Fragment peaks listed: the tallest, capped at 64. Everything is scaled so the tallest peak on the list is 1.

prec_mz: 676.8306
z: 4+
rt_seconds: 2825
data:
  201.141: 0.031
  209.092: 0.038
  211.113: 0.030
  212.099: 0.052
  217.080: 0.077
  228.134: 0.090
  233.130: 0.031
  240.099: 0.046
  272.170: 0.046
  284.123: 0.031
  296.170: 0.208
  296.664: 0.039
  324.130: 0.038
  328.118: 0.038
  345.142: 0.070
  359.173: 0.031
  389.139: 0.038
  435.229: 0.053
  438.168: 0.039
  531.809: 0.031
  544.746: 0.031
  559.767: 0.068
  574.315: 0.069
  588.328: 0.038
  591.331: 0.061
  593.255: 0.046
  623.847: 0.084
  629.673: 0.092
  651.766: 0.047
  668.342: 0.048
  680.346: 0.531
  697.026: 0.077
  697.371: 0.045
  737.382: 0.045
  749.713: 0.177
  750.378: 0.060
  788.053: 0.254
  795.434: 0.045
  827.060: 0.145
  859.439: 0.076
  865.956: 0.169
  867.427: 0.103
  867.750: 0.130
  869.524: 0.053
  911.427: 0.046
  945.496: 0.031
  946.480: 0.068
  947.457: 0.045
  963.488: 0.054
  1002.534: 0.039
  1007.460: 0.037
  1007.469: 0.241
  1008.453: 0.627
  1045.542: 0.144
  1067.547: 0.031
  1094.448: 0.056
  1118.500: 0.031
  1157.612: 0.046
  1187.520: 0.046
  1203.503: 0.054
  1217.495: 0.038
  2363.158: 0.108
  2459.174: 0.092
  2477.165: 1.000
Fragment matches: {"y2 +PR": 272.170, "y3 +Y": 435.229, "y4 +R": 591.331, "y4++": 296.170, "y8": 963.488, "y10++ +LV": 588.328, "y11++ +A": 623.847, "y15++": 865.956, "y16+++ +R": 629.673, "y18+++ +SD": 697.026, "y20+++ +GT": 749.713, "y21+++ +D": 788.053, "y22 +D": 2477.165, "b2 +NI": 228.134, "y4-NH3": 574.315, "y7-NH3": 859.439, "y8-H2O": 945.496, "y8-NH3": 946.480, "y9-NH3": 1045.542, "y22-H2O": 2459.174, "b11-NH3": 1217.495}
Putative peptide: NIDDGTSDRPYSHALVSGIDRYPR (prob. 99%)
PTMs: none
Theoretical neutral mass: 2703.3001 Da
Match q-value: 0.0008
Residues the ladder does not order: N1-I2, G5-T6, S7-D8, P10-H13, L15-V16, S17-D20, P23-R24

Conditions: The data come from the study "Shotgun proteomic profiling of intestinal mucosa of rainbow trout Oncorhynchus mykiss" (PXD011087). Species of origin: Oncorhynchus mykiss. Recorded for this sample: material: posterior intestinal mucosa; treatment: Yersinia ruckeri biotype 2 (A7959-11) bath exposure; time: 3 days post exposure; extract: FASP tryptic digest. Proteins were digested with trypsin. MS/MS acquired on TripleTOF 5600.